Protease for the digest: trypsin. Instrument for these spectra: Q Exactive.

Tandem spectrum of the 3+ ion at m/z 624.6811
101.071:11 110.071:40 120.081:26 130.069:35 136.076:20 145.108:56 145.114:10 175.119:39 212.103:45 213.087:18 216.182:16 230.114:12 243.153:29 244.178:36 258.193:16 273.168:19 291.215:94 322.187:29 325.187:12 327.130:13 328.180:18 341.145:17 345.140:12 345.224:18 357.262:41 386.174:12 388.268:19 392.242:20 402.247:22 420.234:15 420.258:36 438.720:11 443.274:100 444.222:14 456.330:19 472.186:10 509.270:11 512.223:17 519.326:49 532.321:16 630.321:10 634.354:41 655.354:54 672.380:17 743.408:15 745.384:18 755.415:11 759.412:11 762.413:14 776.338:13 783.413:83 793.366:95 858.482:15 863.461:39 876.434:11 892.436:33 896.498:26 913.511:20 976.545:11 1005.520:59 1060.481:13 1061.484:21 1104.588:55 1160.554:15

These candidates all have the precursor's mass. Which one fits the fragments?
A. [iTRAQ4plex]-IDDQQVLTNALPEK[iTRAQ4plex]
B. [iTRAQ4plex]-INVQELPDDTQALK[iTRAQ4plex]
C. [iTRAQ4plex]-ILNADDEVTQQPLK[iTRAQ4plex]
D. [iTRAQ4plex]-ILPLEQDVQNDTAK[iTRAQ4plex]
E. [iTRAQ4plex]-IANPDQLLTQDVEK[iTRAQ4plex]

Answer: E, [iTRAQ4plex]-IANPDQLLTQDVEK[iTRAQ4plex].

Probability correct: 0.99
Fragment annotation: b3 = 443.274 | y1 = 291.215 | b6 = 783.413 | tag ion = 145.108 | b5 = 655.354 | y3 = 519.326 | y4 = 634.354 | y6 = 863.461 | y2 = 420.258 | b7 = 896.498 | y2-H2O = 402.247 | y5-NH3 = 745.384 | int PDQ = 341.145 | b1 = 258.193 | y5 = 762.413 | int NPD = 327.130 | int TQD = 345.140 | Q immonium = 101.071 | y7 = 976.545 | a6 = 755.415